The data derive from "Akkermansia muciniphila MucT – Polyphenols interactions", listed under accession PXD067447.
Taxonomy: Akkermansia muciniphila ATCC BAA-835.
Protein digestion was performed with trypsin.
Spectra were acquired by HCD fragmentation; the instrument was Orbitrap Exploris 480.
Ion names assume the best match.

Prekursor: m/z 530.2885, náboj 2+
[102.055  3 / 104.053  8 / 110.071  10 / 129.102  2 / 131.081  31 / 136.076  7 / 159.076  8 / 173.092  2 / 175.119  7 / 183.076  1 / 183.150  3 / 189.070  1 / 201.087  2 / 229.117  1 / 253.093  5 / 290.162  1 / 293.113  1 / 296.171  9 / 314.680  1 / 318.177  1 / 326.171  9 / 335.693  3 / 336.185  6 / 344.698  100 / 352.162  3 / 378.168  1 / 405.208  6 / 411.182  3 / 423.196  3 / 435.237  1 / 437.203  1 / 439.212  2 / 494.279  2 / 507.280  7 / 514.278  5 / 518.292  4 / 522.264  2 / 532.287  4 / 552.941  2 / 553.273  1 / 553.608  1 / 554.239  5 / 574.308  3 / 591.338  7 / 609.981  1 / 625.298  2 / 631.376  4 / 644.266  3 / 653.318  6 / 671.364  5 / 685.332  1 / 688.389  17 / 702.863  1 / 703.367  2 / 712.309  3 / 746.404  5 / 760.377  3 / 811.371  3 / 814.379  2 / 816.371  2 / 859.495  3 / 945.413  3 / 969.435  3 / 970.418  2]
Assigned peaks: 318.177 [y_3]; 405.208 [y_4]; 518.292 [y_5]; 631.376 [y_6]; 746.404 [y_7]; 859.495 [y_8]; 201.087 [b_2]; 129.102 [y_1-H2O]; 183.076 [b_2-H2O]; 411.182 [b_4-H2O]; 102.055 [a_1]; 173.092 [a_2]
Peptide candidates:
  EALDLLSGNK	90%
Modifications: none; Explained intensity: 10%; Bonds covered: 6 of 9; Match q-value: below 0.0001; Source protein: Translation initiation factor IF-2 (infB, B2UQQ3); Location: 45-54; Order taken from the database: E1-A2, G8-K10
Probable second peptide in the scan: SAMGLHDVYEPLDPPYRR, charge 4, m/z 529.76; its peaks: 159.076 [b_2]; 175.119 [y_1]; 494.279 [y_3]; 591.338 [y_4]; 688.389 [y_5]; 712.309 [b_7]; 811.371 [b_8]